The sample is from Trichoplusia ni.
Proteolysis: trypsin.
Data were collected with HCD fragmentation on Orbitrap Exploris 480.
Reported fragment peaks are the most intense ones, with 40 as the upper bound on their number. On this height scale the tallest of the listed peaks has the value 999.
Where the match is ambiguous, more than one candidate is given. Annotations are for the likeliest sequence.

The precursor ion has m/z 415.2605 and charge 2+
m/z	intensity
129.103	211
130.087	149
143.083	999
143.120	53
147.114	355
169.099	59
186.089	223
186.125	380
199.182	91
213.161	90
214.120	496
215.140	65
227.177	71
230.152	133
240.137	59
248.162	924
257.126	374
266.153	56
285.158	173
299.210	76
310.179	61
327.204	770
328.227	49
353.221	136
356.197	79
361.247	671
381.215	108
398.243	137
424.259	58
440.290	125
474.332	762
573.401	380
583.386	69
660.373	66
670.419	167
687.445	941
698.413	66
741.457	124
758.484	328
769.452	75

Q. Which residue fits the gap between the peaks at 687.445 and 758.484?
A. The spacing comes out at 71.039. That corresponds to alanine (A), residue mass 71.037.

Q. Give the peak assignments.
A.
147.11 y1
248.16 y2
361.25 y3
474.33 y4
573.40 y5
687.45 y6
758.48 y7
143.08 b2
257.13 b3
356.20 b4
129.10 y1-H2O
130.09 y1-NH3
230.15 y2-H2O
670.42 y6-NH3
741.46 y7-NH3
186.09 AN internal
186.13 NV-CO internal
199.18 LI-CO internal
213.16 VL internal
214.12 NV internal
215.14 IT internal
227.18 LI internal
285.16 ANV internal
327.20 NVL internal
328.23 LIT internal
398.24 ANVL internal
440.29 NVLI internal

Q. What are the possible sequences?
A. AANVLITK
Confidence: 99%

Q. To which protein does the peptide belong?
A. Cyclin-dependent kinase 9 (LOC113505617, A0A7E5WUI6), residues 179 to 186.